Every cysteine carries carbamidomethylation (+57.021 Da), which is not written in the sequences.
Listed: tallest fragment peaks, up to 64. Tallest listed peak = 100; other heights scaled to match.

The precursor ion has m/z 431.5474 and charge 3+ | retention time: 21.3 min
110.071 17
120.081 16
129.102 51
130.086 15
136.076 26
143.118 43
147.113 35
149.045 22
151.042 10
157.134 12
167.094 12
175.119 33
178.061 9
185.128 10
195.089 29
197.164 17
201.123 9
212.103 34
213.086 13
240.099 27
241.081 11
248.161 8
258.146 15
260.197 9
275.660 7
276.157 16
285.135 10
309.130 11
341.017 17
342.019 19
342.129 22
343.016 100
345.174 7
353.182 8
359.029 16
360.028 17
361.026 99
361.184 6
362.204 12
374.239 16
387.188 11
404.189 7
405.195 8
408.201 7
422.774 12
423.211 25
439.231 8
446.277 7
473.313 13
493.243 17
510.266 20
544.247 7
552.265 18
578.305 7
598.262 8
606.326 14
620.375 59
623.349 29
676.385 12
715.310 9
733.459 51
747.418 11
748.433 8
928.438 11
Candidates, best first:
  GIGHNVYFEEK, secure
Formula: C59H85N15O18
Calculated monoisotopic mass: 1291.6197 Da
Precursor error: +0.5 ppm
Matched intensity: 23%
Bonds covered: 6 of 10
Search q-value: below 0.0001
Protein: Alpha-2-macroglobulin like 1 (A2ML1, F1MB32)
Species: Bos taurus
Observed mass: 1291.620 Da
Residues the ladder does not order: G1-H4, N5-V6
Peak labels: y1-H2O = 129.10; a2 = 143.12; y1 = 147.11; imm(Y) = 136.08; y4 = 552.27; imm(H) = 110.07; imm(F) = 120.08; y2 = 276.16; y2-H2O = 258.15; y1-NH3 = 130.09; y7 = 928.44; y3-H2O = 387.19; y3 = 405.20; b6 = 578.31

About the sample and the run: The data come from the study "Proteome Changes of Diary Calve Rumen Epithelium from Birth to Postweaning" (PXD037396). Sampled organism(s): Bos taurus. The sample: strain: Holstein; material: rumen epithelium. Protein digestion was performed with trypsin. Precursors were fragmented using HCD; instrument: Q Exactive HF.